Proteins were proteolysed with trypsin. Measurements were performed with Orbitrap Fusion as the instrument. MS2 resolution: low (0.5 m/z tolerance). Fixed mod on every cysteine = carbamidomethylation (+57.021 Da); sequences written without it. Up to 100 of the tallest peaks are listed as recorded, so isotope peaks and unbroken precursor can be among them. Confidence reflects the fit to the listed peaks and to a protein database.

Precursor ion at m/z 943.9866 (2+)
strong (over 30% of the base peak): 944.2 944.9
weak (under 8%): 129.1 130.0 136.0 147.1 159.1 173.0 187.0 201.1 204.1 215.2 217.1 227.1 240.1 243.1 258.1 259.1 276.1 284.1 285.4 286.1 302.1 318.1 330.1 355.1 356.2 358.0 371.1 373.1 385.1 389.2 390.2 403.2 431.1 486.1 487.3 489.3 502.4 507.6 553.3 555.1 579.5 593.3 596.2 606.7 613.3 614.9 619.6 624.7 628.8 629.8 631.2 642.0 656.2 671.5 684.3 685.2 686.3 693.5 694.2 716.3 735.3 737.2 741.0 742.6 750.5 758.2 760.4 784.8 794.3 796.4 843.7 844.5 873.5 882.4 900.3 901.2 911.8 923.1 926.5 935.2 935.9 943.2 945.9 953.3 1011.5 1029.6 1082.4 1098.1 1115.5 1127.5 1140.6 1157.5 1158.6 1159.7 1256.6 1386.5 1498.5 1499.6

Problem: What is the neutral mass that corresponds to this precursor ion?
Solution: 1885.959 Da, calculated as (m/z − 1.00728) × 2.

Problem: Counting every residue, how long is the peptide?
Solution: Its length is 16 residues.

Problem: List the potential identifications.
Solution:
- AETALEDQRLEEIIEK [99%]

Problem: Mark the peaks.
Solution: 129.1 [y1-H2O], 147.1 [y1], 173.0 [a2], 201.1 [b2], 258.1 [y2-H2O], 276.1 [y2], 284.1 [b3-H2O], 302.1 [b3], 355.1 [b4-H2O], 356.2 [b4-H2O isotope], 373.1 [b4], 389.2 [y3], 390.2 [y3 isotope], 486.1 [b5], 502.4 [y4], 579.5 [y9++], 613.3 [y5-H2O], 628.8 [b11++], 693.5 [b12++], 760.4 [y6], 873.5 [y7], 935.2 [prec-H2O++], 935.9 [prec-NH3++], 1029.6 [y8], 1127.5 [b10], 1140.6 [y9-NH3], 1157.5 [y9], 1158.6 [y9 isotope], 1256.6 [b11]

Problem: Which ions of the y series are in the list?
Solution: y1, y2, y3, y4, y6, y7, y8 and y9.